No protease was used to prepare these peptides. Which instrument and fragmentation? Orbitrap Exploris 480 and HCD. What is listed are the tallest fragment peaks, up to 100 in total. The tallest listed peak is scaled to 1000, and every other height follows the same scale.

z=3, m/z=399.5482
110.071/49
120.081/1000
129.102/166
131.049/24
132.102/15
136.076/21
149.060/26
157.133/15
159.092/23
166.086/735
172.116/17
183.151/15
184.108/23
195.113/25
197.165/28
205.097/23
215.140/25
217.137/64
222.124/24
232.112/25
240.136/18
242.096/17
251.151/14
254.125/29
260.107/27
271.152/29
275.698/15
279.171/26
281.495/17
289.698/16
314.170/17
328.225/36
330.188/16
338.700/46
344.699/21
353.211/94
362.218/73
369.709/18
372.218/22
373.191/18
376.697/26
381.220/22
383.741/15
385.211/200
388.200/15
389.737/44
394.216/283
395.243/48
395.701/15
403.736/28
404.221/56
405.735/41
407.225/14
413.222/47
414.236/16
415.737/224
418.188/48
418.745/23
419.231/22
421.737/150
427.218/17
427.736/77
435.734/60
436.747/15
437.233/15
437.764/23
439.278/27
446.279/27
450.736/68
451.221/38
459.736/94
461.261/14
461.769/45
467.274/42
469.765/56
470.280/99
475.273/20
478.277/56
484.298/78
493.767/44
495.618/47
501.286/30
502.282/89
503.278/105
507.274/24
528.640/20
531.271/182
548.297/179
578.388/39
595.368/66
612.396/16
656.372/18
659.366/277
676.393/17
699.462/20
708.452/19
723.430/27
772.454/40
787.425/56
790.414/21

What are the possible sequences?
NRM(ox)LKQMLF, 99%

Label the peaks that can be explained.
166.086 → y1
279.171 → y2
271.152 → b2
418.188 → b3
531.271 → b4
659.366 → b5
330.188 → b5 2+
787.425 → b6
394.216 → b6 2+
459.736 → b7 2+
254.125 → b2-NH3
467.274 → b4-CH4SO
595.368 → b5-CH4SO
723.430 → b6-CH4SO
385.211 → b6-H2O 2+
450.736 → b7-H2O 2+
451.221 → b7-NH3 2+
507.274 → b8-H2O 2+
503.278 → a4
232.112 → int(QM-CO)
260.107 → int(QM)
373.191 → int(QML)
388.200 → int(KQM)
501.286 → int(LKQM)
120.081 → immonium F

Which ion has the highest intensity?
m/z 120.081 is identified as immonium F, representing the immonium ion of phenylalanine.

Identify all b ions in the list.
b2, b3, b4, b5, b6 and b7.

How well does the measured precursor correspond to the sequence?
theoretical_mz=399.5475; error=+1.8 ppm.